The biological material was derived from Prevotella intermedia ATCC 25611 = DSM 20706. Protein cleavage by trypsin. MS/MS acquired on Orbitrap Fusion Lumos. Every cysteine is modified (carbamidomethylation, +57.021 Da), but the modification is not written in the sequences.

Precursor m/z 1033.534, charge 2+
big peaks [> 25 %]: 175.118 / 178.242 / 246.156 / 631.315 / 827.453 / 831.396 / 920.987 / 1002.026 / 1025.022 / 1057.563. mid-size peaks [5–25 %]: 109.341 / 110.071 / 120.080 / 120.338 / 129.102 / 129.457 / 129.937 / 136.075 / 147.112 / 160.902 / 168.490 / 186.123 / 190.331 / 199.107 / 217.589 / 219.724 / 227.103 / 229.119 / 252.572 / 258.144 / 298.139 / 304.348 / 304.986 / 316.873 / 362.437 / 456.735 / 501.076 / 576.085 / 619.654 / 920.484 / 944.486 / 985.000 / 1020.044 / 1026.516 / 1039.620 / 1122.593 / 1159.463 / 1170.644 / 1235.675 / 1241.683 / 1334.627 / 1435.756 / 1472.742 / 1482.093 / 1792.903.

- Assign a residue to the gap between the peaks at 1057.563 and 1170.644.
  Taking the difference yields 113.081, in agreement with leucine or isoleucine (L/I), residue mass 113.084.

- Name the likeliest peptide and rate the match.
  1. (+26.02)-AEADRQQAILIAEGQAEAR: 85%

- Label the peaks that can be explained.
  y1 (175.118); a2 (199.107); b2 (227.103); y2 (246.156); b3 (298.139); y6 (631.315); y15^2 (827.453); y8 (831.396); y17^2 (920.484); y17^2 M+1 (920.987); y9 (944.486); y18^2 (985.000); precursor-NH3^2 (1025.022); y10 (1057.563); b10 (1122.593); y11 (1170.644); b11 (1235.675); y12 (1241.683); b13 (1435.756)

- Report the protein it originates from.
  Protein QmcA (CTM62_08625, A0A2D3L865), residues 227 to 245; number of other genes with the same peptide: 5.

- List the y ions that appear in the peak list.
  y1, y2, y6, y8, y9, y10, y11, y12, y15, y17 and y18.

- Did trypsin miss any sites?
  1, namely after R5.